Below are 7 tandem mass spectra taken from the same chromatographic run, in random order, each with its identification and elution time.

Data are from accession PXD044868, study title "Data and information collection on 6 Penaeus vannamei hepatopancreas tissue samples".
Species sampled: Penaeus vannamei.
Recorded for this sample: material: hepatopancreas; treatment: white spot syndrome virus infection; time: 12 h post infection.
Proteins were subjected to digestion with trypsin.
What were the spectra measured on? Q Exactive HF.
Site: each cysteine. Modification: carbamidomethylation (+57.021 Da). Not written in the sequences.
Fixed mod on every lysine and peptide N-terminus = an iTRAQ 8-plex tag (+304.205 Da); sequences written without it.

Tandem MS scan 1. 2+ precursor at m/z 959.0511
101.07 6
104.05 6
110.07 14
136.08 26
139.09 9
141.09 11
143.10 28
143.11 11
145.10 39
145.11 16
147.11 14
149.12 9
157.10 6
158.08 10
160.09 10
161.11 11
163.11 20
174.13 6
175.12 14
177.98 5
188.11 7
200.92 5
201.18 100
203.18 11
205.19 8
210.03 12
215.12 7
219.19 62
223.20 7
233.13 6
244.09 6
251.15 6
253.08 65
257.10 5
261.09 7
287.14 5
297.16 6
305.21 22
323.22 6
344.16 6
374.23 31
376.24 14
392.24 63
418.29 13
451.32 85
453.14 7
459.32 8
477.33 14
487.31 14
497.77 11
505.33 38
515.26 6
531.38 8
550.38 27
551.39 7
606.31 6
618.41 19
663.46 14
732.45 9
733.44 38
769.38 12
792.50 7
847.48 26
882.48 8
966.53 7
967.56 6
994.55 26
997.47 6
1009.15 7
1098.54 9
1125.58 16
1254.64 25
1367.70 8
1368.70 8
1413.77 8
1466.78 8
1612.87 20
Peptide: SILDNFMEIVK
Reliability: 99%
Fragment matches:
451.32	y1+ +K
550.38	y2+ +V
663.46	y3+ +I
792.50	y4+ +E
392.24	b1+ +S
505.33	b2+ +I
618.41	b3+ +L
733.44	b4+ +D
847.48	b5+ +N
994.55	b6+ +F
1125.58	b7+ +M
1254.64	b8+ +E
1367.70	b9+ +I
1466.78	b10+ +V
487.31	b2-H2O+
477.33	a2+
104.05	imm(M)
305.21	intact tag
1368.70	b9+ 13C
RT (min): 56.0

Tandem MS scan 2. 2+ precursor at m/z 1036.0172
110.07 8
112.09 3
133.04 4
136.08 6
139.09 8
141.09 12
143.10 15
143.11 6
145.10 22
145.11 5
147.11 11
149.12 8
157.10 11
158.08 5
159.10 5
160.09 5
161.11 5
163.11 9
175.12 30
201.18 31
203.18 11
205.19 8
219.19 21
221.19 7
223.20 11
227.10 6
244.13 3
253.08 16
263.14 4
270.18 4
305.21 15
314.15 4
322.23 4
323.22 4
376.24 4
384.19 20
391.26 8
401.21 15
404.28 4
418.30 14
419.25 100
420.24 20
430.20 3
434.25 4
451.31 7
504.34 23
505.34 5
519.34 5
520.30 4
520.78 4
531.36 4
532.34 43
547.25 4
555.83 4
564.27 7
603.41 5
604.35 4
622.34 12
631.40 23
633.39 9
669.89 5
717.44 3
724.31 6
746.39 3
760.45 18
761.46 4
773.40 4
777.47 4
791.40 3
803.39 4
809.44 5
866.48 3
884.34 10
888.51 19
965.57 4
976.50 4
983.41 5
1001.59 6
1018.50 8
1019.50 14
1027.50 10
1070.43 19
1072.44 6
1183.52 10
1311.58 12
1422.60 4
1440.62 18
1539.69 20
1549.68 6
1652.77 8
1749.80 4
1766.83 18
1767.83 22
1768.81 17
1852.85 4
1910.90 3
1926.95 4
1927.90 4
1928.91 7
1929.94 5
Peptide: NIVEQISVCCYPER
Reliability: 99%
Fragment matches:
175.12	y1+ +R
401.21	y3+ +PE
564.27	y4+ +Y
724.31	y5+ +C
884.34	y6+ +C
983.41	y7+ +V
1070.43	y8+ +S
1183.52	y9+ +I
1311.58	y10+ +Q
1440.62	y11+ +E
1539.69	y12+ +V
1652.77	y13+ +I
419.25	b1+ +N
532.34	b2+ +I
631.40	b3+ +V
760.45	b4+ +E
888.51	b5+ +Q
1001.59	b6+ +I
384.19	y3-NH3+
547.25	y4-NH3+
1422.60	y11-H2O+
391.26	a1+
504.34	a2+
603.41	a3+
1027.50	prec-NH3++
227.10	internal PE
112.09	imm(R-NH3)
133.04	imm(C(cam))
136.08	imm(Y)
RT (min): 42.8

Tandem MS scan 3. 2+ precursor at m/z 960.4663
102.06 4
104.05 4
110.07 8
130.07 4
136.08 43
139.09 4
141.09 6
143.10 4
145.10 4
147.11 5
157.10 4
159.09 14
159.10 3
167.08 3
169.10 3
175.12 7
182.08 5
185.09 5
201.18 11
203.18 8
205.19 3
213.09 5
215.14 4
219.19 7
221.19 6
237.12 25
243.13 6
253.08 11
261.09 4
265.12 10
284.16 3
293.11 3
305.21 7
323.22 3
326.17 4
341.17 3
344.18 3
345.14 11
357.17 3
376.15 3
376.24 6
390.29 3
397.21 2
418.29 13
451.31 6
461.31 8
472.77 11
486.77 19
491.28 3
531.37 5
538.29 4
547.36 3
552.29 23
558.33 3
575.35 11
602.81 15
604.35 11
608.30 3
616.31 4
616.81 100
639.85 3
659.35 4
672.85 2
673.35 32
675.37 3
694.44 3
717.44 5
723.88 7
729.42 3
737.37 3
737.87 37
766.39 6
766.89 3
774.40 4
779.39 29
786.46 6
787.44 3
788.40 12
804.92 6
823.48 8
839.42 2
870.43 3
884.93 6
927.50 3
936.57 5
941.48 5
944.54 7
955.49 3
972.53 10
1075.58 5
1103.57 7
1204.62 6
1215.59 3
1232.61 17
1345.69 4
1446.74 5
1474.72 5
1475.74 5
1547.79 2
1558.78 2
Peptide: RNPGGWMELETYY
Reliability: 99%
Fragment matches:
182.08	y1+ +Y
345.14	y2+ +Y
461.31	b1+ +R
575.35	b2+ +N
786.46	b5+ +PGG
972.53	b6+ +W
486.77	b6++
1103.57	b7+ +M
552.29	b7++
1232.61	b8+ +E
616.81	b8++
1345.69	b9+ +L
673.35	b9++
737.87	b10++ +E
788.40	b11++ +T
558.33	b2-NH3+
1215.59	b8-NH3+
608.30	b8-NH3++
779.39	b11-H2O++
547.36	a2+
944.54	a6+
1075.58	a7+
1204.62	a8+
215.14	internal EL-CO
237.12	internal TY-CO
243.13	internal EL
261.09	internal ME
265.12	internal TY
326.17	internal LET-H2O
344.18	internal LET
102.06	imm(E)
104.05	imm(M)
136.08	imm(Y)
159.09	imm(W)
RT (min): 50.6

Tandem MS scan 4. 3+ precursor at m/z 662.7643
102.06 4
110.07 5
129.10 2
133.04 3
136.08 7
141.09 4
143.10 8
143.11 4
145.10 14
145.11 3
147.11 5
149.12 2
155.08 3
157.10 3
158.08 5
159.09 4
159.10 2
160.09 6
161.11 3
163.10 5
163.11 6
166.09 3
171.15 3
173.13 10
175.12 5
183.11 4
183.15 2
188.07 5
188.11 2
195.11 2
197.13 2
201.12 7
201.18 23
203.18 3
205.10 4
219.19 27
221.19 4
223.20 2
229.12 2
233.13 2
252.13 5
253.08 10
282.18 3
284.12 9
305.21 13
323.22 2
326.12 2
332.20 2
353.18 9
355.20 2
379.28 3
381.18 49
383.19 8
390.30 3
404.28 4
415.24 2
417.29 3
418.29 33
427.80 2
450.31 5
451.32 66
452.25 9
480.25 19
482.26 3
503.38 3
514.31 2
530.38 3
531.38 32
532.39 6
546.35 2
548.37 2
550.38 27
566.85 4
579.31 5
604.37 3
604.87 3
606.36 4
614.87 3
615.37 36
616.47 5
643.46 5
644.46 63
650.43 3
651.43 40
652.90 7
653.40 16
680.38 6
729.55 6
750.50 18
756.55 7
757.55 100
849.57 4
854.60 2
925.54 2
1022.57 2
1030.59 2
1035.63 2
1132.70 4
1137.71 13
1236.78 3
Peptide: LLLLPPGEVVTVK
Reliability: 99%
Fragment matches:
451.32	y1+ +K
550.38	y2+ +V
651.43	y3+ +T
750.50	y4+ +V
849.57	y5+ +V
1035.63	y7+ +GE
566.85	y8++ +P
615.37	y9++ +P
418.29	b1+ +L
531.38	b2+ +L
644.46	b3+ +L
757.55	b4+ +L
854.60	b5+ +P
1137.71	b8+ +PGE
1236.78	b9+ +V
606.36	y9-H2O++
390.30	a1+
503.38	a2+
616.47	a3+
729.55	a4+
155.08	internal PG
173.13	internal VT-CO
183.11	internal VT-H2O
195.11	internal PP
201.12	internal VT
229.12	internal EV
252.13	internal PPG
284.12	internal PGE
381.18	internal PPGE
383.19	internal PGEV
480.25	internal PPGEV
482.26	internal PGEVV
579.31	internal PPGEVV
102.06	imm(E)
RT (min): 53.8

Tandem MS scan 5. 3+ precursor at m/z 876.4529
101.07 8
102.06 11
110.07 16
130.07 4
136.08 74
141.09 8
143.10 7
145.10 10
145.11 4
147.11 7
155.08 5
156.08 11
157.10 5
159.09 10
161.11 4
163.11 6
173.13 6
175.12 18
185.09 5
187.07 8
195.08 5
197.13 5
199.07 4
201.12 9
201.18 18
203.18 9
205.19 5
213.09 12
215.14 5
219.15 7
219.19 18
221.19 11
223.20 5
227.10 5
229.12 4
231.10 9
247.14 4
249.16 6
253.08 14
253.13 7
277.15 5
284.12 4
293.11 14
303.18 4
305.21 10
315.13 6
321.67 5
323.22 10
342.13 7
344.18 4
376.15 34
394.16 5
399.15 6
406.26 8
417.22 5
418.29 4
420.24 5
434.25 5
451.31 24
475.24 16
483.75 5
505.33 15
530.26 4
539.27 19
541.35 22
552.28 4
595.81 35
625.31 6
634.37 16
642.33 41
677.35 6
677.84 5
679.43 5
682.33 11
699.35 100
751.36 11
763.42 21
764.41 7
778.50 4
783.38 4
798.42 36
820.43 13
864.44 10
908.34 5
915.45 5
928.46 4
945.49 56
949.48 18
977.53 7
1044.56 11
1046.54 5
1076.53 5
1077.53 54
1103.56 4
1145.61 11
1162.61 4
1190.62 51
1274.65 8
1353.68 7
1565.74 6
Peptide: TVEEGEQLYETVFVGPQNQR
Reliability: 90%
Fragment matches:
175.12	y1+ +R
303.18	y2+ +Q
417.22	y3+ +N
642.33	y5+ +PQ
321.67	y5++
699.35	y6+ +G
798.42	y7+ +V
945.49	y8+ +F
1044.56	y9+ +V
1145.61	y10+ +T
1274.65	y11+ +E
406.26	b1+ +T
505.33	b2+ +V
634.37	b3+ +E
763.42	b4+ +E
820.43	b5+ +G
949.48	b6+ +E
1077.53	b7+ +Q
1190.62	b8+ +L
1353.68	b9+ +Y
625.31	y5-NH3+
682.33	y6-NH3+
928.46	y8-NH3+
155.08	internal GP
157.10	internal VG
173.13	internal TV-CO
187.07	internal EG
201.12	internal TV
213.09	internal ET-H2O
219.15	internal VF-CO
229.12	internal VE
231.10	internal ET
247.14	internal VF
249.16	internal LY-CO
277.15	internal LY
293.11	internal YE
315.13	internal GEQ
376.15	internal YET-H2O
394.16	internal YET
101.07	imm(Q)
102.06	imm(E)
136.08	imm(Y)
Probable second peptide in the scan: EGMELLSAGPEDIAGALPSASSTTDGSDPAVVR (4+, m/z 876.94): y5+ 541.35, b4+ 751.36, b5+ 864.44, y9+ 915.45, b6+ 977.53
RT (min): 53.5

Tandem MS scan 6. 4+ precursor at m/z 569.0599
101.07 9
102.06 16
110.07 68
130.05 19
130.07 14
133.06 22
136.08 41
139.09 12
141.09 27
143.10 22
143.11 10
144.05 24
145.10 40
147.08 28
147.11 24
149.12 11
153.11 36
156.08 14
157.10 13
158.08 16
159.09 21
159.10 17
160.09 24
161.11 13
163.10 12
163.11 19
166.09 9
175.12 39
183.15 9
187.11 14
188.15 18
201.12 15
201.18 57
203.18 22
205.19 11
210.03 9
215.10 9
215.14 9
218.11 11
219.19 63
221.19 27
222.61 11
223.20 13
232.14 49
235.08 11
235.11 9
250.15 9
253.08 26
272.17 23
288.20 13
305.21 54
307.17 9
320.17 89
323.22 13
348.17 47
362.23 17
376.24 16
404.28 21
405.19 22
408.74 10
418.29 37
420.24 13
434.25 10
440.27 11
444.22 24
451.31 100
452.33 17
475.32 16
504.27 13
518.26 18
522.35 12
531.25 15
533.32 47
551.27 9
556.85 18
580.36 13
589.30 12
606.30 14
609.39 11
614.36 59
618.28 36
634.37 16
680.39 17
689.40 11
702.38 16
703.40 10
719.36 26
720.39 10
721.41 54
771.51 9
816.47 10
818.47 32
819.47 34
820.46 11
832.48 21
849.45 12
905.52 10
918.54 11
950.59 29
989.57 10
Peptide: IDFKDVDLTSSPDGR
Reliability: 99%
Fragment matches:
175.12	y1+ +R
232.14	y2+ +G
444.22	y4+ +PD
222.61	y4++
531.25	y5+ +S
618.28	y6+ +S
418.29	b1+ +I
533.32	b2+ +D
680.39	b3+ +F
556.85	b4++ +K
614.36	b5++ +D
721.41	b7++ +VD
819.47	b9-H2O++
RT (min): 40.9

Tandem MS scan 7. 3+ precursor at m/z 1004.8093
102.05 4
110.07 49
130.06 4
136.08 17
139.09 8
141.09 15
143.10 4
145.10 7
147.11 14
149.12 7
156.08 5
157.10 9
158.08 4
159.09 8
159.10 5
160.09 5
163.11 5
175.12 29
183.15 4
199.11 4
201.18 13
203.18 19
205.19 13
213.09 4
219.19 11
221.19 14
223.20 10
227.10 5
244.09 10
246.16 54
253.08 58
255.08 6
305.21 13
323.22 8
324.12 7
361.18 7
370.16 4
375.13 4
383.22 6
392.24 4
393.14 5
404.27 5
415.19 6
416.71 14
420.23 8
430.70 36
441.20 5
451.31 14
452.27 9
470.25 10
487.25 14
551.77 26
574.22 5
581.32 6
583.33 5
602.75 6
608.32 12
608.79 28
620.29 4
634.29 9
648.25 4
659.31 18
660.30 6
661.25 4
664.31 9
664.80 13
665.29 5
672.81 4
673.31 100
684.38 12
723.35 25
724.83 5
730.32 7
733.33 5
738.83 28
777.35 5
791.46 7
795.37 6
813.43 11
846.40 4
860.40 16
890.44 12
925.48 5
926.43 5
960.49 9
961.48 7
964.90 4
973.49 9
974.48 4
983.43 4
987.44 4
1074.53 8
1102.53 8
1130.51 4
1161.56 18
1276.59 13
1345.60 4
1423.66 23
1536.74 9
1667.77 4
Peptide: STDDHLENEMIFDSNFETLSHAR
Reliability: 99%
Fragment matches:
175.12	y1+ +R
246.16	y2+ +A
383.22	y3+ +H
470.25	y4+ +S
583.33	y5+ +L
684.38	y6+ +T
813.43	y7+ +E
960.49	y8+ +F
1074.53	y9+ +N
1161.56	y10+ +S
1276.59	y11+ +D
1423.66	y12+ +F
1536.74	y13+ +I
1667.77	y14+ +M
392.24	b1+ +S
608.32	b3+ +TD
723.35	b4+ +D
860.40	b5+ +H
430.70	b5++
973.49	b6+ +L
487.25	b6++
1102.53	b7+ +E
551.77	b7++
608.79	b8++ +N
1345.60	b9+ +E
673.31	b9++
738.83	b10++ +M
795.37	b11++ +I
926.43	b13++ +FD
664.31	b9-H2O++
664.80	b9-NH3++
730.32	b10-NH3++
244.09	internal EN
375.13	internal NEM
102.05	imm(E)
110.07	imm(H)
RT (min): 46.5